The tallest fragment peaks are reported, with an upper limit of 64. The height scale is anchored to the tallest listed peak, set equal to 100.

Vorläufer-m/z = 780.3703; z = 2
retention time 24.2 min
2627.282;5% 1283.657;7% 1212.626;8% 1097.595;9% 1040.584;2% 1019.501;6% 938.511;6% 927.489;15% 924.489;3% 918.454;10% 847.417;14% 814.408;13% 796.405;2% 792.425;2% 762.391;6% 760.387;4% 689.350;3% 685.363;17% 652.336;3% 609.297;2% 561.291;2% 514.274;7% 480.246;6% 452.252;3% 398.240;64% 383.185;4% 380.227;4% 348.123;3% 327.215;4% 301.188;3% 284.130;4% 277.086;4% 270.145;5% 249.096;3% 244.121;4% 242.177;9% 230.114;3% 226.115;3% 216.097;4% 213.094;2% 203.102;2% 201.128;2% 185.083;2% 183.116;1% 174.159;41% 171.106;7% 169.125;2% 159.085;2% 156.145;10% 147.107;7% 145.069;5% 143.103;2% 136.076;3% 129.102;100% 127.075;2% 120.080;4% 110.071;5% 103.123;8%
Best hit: M[+15.9949]EADGLIEPVAQDR, 0.99
Elemental formula: C64H106N18O25S; Theoretical neutral mass: 1558.7297 Da; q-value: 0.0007; Neutral mass: 1558.726 Da; Residues the ladder does not order: M1-E2, P9-R14
Peak identities:
2627.282;5% [?] 1283.657;7% [y12] 1212.626;8% [y11] 1097.595;9% [y10] 1040.584;2% [y9] 1019.501;6% [?] 938.511;6% [?] 927.489;15% [y8] 924.489;3% [?] 918.454;10% [?] 847.417;14% [?] 814.408;13% [y7] 796.405;2% [?] 792.425;2% [?] 762.391;6% [?] 760.387;4% [?] 689.350;3% [?] 685.363;17% [y6] 652.336;3% [?] 609.297;2% [?] 561.291;2% [?] 514.274;7% [?] 480.246;6% [?] 452.252;3% [?] 398.240;64% [?] 383.185;4% [?] 380.227;4% [?] 348.123;3% [b3] 327.215;4% [?] 301.188;3% [?] 284.130;4% [?] 277.086;4% [b2] 270.145;5% [?] 249.096;3% [?] 244.121;4% [?] 242.177;9% [?] 230.114;3% [?] 226.115;3% [?] 216.097;4% [?] 213.094;2% [?] 203.102;2% [?] 201.128;2% [?] 185.083;2% [?] 183.116;1% [?] 174.159;41% [?] 171.106;7% [?] 169.125;2% [?] 159.085;2% [?] 156.145;10% [?] 147.107;7% [?] 145.069;5% [?] 143.103;2% [?] 136.076;3% [?] 129.102;100% [?] 127.075;2% [?] 120.080;4% [?] 110.071;5% [?] 103.123;8% [?]

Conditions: Enzyme: trypsin.